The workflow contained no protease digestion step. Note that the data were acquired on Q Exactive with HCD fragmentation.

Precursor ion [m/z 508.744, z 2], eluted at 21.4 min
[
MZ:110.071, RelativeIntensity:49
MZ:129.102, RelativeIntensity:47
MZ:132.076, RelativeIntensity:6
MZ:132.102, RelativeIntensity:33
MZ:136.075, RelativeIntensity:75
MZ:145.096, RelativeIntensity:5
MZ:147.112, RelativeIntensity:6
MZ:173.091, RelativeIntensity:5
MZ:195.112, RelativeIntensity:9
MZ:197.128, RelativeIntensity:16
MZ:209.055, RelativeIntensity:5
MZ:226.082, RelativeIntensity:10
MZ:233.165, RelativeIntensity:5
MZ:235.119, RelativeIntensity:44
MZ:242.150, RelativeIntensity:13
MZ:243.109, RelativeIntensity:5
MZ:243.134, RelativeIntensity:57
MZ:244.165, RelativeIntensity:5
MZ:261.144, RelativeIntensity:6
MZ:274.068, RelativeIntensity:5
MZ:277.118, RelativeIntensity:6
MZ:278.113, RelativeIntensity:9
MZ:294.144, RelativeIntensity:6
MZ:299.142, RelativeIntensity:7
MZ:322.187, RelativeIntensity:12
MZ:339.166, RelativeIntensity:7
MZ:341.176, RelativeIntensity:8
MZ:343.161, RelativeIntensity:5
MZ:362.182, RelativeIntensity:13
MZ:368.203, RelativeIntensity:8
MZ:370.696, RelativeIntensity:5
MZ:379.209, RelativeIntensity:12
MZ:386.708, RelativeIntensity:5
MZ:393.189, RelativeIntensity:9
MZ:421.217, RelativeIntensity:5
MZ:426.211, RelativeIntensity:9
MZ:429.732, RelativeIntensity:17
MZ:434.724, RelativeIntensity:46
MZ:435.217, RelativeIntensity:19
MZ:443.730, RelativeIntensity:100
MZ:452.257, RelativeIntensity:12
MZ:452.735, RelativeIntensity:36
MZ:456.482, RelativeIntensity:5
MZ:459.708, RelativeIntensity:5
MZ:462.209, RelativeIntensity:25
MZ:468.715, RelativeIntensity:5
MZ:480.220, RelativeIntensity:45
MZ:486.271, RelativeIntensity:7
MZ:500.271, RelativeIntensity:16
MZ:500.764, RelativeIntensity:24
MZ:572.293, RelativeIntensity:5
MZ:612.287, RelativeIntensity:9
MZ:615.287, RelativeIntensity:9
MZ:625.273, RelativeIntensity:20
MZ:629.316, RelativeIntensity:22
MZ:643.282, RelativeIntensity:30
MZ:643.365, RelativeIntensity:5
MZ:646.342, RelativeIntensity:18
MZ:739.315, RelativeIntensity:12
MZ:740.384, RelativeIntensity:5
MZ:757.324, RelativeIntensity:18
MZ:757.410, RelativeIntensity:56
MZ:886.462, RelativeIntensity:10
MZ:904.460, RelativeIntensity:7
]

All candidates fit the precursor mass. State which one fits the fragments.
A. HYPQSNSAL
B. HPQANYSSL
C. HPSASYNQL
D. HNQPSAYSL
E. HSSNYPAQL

Candidate C. Matches (b and y ions) = 1 for A, 2 for B, 6 for C, 1 for D and 2 for E.

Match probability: 99%
What each peak is: 110.071 [immonium H], 132.102 [y1], 136.075 [immonium Y], 235.119 [b2], 242.150 [y2-H2O], 243.134 [y2-NH3], 343.161 [int(PSAS)], 393.189 [b4], 462.209 [b5-H2O], 480.220 [b5], 615.287 [a6], 625.273 [b6-H2O], 643.282 [b6], 739.315 [b7-H2O], 757.324 [b7]